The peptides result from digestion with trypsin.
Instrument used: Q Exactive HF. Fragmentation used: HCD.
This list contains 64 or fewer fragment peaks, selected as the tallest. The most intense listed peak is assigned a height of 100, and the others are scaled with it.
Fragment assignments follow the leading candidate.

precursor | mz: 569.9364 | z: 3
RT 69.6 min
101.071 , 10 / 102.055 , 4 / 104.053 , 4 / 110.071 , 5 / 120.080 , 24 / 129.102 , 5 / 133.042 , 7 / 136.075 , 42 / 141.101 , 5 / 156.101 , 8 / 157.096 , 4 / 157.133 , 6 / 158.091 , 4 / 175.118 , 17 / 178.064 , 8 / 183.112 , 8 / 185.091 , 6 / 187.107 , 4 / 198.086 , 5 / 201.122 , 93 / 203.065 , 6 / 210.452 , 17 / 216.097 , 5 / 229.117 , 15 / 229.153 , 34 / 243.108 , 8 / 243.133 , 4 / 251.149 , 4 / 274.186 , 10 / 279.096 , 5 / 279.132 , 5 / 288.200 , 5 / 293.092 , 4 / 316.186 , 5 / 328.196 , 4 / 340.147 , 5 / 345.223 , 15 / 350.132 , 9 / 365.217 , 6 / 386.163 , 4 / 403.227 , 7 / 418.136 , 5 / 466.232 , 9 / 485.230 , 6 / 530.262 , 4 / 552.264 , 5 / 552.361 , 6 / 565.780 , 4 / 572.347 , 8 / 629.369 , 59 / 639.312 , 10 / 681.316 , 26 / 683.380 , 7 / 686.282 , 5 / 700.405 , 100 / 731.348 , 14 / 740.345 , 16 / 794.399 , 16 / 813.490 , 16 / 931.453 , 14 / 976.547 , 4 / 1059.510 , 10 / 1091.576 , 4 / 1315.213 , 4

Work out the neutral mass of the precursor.
The m/z less the proton mass (1.00728), all multiplied by 3, is 1706.787 Da.

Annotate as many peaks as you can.
y1 +R = 175.118 | y2 +V = 274.186 | y3 +E = 403.227 | y5 +YD = 681.316 | y6 +I = 794.399 | y7 +H = 931.453 | y7^2 = 466.232 | y8 +Q = 1059.510 | y8^2 = 530.262 | y9^2 +A = 565.780 | y10^2 +F = 639.312 | y12^2 +SD = 740.345 | b2 +DI = 229.117 | y1-NH3 = 158.091 | a2 = 201.122 | SD internal = 203.065 | HI internal = 251.149 | YD internal = 279.096 | SDF internal = 350.132 | imm Q = 101.071 | imm E = 102.055 | imm H = 110.071 | imm F = 120.080 | imm Y = 136.075

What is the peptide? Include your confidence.
DISDFAQHIYDEVR
Confidence in the match: secure
Next best: none

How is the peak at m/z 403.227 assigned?
m/z 403.227 corresponds to y3, i.e. the last 3 residues (EVR), charge 1+.

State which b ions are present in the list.
b2.

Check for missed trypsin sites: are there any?
No site was missed.

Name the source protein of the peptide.
Uncharacterized protein LOC116299338 (LOC116299338, A0A6P8I773, Actinia tenebrosa), residues 541 to 554.